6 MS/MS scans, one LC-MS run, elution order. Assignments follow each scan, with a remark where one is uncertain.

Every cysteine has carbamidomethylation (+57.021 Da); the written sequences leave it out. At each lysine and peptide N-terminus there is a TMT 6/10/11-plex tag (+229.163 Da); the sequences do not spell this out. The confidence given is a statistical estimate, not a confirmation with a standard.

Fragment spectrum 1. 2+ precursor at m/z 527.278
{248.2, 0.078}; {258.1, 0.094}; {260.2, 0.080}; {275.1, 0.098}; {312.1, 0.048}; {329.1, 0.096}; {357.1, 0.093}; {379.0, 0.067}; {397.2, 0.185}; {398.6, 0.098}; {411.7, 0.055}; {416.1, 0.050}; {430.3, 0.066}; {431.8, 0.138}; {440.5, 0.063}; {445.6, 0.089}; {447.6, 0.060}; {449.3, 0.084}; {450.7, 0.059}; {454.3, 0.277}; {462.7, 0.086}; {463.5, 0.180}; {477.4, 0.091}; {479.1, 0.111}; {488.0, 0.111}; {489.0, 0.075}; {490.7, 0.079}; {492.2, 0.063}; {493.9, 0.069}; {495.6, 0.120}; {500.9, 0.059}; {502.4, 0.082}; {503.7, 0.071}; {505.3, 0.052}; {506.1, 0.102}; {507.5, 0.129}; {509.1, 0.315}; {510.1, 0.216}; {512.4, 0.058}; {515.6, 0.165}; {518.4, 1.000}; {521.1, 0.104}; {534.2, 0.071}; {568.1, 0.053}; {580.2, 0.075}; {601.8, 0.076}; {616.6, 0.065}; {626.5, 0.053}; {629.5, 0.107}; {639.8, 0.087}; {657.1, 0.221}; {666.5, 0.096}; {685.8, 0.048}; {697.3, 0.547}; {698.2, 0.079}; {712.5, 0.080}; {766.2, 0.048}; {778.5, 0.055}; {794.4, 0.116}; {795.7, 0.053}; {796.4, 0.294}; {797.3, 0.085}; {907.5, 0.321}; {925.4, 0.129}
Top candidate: no peptide assigned

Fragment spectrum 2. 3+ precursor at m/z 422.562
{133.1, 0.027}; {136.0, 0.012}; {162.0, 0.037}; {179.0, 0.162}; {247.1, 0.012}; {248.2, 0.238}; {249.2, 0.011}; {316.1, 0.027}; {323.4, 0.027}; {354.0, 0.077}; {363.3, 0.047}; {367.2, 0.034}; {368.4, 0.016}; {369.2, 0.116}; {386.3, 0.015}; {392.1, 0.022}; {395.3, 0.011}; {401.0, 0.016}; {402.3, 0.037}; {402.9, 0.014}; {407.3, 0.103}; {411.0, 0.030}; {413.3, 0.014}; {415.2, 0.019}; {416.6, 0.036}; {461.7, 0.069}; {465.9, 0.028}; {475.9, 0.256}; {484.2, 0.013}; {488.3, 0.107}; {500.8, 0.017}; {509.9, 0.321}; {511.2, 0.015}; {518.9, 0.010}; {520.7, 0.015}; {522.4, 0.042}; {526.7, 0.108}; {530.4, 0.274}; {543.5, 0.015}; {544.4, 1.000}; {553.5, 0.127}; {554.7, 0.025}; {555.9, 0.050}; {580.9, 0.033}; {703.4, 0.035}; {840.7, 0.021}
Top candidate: not identified

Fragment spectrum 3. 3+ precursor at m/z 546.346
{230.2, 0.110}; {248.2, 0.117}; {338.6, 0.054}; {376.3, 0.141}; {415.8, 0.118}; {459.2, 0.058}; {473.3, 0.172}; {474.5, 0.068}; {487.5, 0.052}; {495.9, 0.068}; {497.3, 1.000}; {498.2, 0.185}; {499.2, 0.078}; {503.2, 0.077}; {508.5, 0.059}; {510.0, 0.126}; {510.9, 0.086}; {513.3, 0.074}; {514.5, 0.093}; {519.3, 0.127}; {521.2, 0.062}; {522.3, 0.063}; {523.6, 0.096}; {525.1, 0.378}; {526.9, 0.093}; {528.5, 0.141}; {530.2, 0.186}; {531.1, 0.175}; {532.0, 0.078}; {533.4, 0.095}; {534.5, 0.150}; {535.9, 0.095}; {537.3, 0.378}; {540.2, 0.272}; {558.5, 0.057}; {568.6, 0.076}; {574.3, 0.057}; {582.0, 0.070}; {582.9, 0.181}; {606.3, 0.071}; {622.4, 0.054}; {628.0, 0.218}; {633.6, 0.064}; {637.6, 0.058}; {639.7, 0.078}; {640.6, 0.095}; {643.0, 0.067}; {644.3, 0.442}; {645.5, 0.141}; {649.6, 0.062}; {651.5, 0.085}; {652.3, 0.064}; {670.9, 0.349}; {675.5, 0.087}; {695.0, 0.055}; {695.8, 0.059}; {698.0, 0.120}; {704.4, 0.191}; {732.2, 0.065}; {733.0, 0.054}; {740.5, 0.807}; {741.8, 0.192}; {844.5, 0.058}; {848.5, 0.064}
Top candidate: no confident match

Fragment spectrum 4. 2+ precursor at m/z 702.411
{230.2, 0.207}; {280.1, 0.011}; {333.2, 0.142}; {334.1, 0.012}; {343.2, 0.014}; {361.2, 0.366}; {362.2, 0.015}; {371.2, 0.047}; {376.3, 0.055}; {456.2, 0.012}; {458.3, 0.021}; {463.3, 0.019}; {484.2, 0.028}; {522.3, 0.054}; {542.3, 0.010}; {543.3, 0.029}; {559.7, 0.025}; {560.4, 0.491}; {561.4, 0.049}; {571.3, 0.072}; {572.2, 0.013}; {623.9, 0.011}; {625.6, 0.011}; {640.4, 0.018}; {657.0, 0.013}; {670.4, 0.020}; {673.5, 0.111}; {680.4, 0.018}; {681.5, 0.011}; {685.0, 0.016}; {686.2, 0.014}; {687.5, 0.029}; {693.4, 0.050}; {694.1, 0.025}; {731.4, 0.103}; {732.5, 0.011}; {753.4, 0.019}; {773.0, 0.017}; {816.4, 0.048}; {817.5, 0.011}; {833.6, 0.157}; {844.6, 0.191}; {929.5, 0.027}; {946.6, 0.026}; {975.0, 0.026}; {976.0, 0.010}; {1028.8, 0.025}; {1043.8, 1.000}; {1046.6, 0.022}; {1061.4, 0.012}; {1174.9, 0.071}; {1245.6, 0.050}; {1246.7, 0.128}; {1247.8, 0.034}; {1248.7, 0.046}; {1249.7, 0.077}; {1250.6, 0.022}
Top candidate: DLLTGDPSK (80%)
Peak identities:
- 376.3: y1 +K
- 560.4: y3 +PS
- 833.6: y6 +TGD
- 946.6: y7 +L
- 458.3: b2 +DL
- 571.3: b3 +L
- 844.6: b6 +TGD
- 1028.8: b8 +PS
- 929.5: y7-NH3
- 693.4: parent-H2O 2+
- 561.4: y3 isotope
- 572.2: b3 isotope

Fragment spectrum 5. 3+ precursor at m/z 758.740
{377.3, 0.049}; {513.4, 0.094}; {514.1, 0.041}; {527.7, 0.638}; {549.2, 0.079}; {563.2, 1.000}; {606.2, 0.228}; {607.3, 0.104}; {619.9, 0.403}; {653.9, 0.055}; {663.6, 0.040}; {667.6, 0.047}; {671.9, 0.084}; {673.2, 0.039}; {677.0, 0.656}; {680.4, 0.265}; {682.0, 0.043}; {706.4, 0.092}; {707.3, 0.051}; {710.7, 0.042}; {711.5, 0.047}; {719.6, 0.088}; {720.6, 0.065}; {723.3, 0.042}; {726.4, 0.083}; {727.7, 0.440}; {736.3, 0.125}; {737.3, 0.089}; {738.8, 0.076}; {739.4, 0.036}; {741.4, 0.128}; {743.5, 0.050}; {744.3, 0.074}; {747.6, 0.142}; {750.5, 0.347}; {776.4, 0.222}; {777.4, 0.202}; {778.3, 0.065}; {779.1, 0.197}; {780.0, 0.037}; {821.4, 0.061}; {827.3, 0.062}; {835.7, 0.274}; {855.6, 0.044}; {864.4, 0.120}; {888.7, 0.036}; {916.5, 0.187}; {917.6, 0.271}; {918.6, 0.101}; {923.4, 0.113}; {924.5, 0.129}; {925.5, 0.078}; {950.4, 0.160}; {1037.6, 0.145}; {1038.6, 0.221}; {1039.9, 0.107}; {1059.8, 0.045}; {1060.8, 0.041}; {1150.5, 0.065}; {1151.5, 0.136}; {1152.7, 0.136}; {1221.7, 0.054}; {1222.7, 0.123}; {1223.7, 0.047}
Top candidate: ELFSPLHALNFGIGGDTTR (99%)
Share of listed intensity explained: 39%
Species: Homo sapiens
Peak identities:
- 377.3: y3 +TTR
- 549.2: y5 +GD
- 606.2: y6 +G
- 776.4: y8 +GI
- 923.4: y9 +F
- 1037.6: y10 +N
- 1150.5: y11 +L
- 1221.7: y12 +A
- 736.3: y14 2+ +LH
- 706.4: b4
- 916.5: b6 +PL
- 527.7: b7 2+ +H
- 563.2: b8 2+ +A
- 619.9: b9 2+ +L
- 741.4: b11-NH3 2+ or b11-H2O 2+
- 607.3: y6 isotope
- 707.3: b4 isotope

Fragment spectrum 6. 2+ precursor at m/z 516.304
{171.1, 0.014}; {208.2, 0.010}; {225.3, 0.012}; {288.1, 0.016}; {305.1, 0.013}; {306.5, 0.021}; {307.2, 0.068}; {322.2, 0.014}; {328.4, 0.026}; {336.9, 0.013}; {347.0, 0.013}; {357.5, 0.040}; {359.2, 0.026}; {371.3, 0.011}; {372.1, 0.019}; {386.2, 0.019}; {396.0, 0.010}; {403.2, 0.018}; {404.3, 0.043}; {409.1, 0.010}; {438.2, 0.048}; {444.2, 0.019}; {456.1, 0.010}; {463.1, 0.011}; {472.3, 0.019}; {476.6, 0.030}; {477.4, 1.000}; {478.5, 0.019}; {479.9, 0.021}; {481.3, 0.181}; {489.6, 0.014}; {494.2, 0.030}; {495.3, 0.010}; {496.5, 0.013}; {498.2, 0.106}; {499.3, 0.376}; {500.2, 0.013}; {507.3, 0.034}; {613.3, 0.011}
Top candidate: unknown

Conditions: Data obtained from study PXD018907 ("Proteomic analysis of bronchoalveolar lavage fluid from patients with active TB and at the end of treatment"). Species: Homo sapiens. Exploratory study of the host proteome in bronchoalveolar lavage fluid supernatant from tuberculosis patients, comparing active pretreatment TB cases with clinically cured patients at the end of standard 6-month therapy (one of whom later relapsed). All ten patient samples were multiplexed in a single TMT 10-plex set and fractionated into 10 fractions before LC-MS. BALF supernatant filtered, concentrated, albumin/IgG depleted, acetone precipitated, FASP trypsin digestion, TMT 10-plex labelling, pooled, C18 StageTip high-pH fractionation (10 fractions); nanoLC C18, Orbitrap Fusion Lumos, positive DDA SPS-MS3. Sample conditions: material: bronchoalveolar lavage fluid supernatant; mixed groups: active TB pretreatment and end of treatment in one TMT set; extract: albumin and IgG depleted, C18 StageTip fractionated peptides; fraction: fraction 8. enzyme=trypsin. How were the spectra acquired? On Orbitrap Fusion Lumos, using CID. The fragment scans are low resolution (about ±0.5 m/z).